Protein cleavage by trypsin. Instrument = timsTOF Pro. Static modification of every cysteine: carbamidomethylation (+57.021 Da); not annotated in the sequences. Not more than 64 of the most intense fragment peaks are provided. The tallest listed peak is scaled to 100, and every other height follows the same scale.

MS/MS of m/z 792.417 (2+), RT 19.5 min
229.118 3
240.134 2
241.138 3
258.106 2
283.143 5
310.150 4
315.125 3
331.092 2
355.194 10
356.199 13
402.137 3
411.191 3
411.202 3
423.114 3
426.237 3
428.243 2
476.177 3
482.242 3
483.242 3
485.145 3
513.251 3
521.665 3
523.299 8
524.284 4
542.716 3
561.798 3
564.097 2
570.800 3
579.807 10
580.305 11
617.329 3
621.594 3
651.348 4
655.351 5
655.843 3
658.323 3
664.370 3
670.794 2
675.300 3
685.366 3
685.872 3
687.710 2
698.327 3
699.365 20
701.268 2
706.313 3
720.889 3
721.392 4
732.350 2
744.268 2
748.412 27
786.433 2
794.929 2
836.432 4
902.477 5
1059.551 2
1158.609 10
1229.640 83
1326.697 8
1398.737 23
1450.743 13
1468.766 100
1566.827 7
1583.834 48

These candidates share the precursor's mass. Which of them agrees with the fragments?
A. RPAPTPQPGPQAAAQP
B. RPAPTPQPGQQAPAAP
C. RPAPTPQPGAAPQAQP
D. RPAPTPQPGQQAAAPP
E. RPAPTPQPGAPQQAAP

B; RPAPTPQPGQQAPAAP.

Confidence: confident
Fragment assignments:
355.194 y4
426.237 y5
836.432 y9
523.299 b5
748.412 b7
902.477 b9
1158.609 b11
579.807 b11^2
1229.640 b12
1326.697 b13
699.365 b14^2
1468.766 b15
240.134 y3-H2O
570.800 b11-H2O^2
1450.743 b15-H2O
1583.834 p
283.143 QPG internal
411.202 QPGQ internal
580.305 b11^2 13C